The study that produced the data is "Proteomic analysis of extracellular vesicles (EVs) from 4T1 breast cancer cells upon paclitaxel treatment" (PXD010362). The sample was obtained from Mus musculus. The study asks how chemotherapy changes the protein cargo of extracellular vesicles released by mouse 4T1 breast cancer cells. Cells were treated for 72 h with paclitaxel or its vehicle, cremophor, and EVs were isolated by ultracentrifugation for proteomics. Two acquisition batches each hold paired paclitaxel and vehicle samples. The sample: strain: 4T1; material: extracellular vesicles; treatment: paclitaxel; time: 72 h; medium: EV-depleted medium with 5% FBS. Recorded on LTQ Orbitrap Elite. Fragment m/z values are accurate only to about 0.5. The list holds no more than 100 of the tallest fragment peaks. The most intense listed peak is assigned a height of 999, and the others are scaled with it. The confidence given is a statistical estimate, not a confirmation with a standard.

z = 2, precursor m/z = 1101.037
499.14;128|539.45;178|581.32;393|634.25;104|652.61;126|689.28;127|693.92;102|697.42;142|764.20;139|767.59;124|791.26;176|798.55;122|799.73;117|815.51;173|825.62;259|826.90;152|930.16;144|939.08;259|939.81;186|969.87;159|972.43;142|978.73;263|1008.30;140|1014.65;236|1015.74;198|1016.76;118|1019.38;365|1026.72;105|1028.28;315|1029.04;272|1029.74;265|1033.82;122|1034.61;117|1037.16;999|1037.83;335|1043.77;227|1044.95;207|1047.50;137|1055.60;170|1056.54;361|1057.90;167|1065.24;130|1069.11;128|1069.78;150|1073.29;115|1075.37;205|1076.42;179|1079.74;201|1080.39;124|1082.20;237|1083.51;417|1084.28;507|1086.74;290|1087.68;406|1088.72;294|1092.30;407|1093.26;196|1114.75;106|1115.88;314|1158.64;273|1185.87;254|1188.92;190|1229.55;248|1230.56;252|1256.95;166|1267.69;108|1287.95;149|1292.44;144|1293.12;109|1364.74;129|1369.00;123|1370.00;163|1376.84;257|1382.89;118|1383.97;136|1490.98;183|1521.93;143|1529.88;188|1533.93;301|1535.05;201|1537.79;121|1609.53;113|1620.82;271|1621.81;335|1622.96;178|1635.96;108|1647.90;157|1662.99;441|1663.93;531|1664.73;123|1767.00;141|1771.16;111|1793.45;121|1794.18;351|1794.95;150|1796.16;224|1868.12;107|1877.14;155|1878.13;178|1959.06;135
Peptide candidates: {"ARQPKPFFAAGNTFEMTC[Carbamidomethyl]K": "confident, 99%"}
Modified residues: carbamidomethylation on C18 | Molecular formula: C98H149N27O27S2 | Calculated monoisotopic mass: 2200.0558 Da | Intensity explained: 32% | Backbone bonds with an ion: 10 of 18 | Protein's organism: Mus musculus | Measured neutral mass: 2200.059 Da | Order not fixed by the main ion series: A1-K5, P6-F7, G11-T13, T17-C18
Annotated peaks: y4 (539.45) | b5 (581.32) | y6 (815.51) | b7 (825.62) | b9-NH3 (1026.72) | b18++ (1028.28) | b9 (1043.77) | a10 (1086.74) | y9 (1087.68) | y9 iso1 (1088.72) | parent-H2O++ (1092.30) | b10 (1114.75) | y10 (1158.64) | y11 (1229.55) | y12 (1376.84) | b14 (1533.93) | b14 iso1 (1535.05) | y14 (1620.82) | y14 iso1 (1621.81) | b15 (1662.99) | b15 iso1 (1663.93) | b16 (1794.18) | b17-H2O (1877.14) | b17-H2O iso1 (1878.13)